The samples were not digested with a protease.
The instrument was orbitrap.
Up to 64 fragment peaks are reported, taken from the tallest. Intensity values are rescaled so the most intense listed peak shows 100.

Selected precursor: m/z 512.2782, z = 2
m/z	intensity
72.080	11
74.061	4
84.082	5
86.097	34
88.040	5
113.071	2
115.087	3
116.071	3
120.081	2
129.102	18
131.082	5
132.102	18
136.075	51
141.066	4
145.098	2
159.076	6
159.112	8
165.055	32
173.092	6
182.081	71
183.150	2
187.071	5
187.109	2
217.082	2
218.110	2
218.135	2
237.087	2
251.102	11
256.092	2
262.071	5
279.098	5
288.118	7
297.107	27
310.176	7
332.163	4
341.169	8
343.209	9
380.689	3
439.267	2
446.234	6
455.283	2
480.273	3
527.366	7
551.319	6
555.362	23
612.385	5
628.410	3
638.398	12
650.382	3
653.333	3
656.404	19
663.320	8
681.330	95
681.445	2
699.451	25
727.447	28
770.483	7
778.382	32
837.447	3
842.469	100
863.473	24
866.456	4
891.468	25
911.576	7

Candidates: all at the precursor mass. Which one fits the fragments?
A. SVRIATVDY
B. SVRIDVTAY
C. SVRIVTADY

Candidate C.

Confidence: secure, 99%
Fragment matches: 182.081: y1 | 297.107: y2 | 837.447: y7 | 187.109: b2 | 343.209: b3 | 555.362: b5 | 656.404: b6 | 727.447: b7 | 842.469: b8 | 279.098: y2-H2O | 439.267: b4-NH3 | 638.398: b6-H2O | 159.112: a2 | 527.366: a5 | 628.410: a6 | 699.451: a7 | 145.098: internal TA-CO | 159.076: internal AD-CO | 173.092: internal TA | 187.071: internal AD | 288.118: internal TAD | 72.080: imm. V | 74.061: imm. T | 86.097: imm. L/I | 88.040: imm. D | 136.075: imm. Y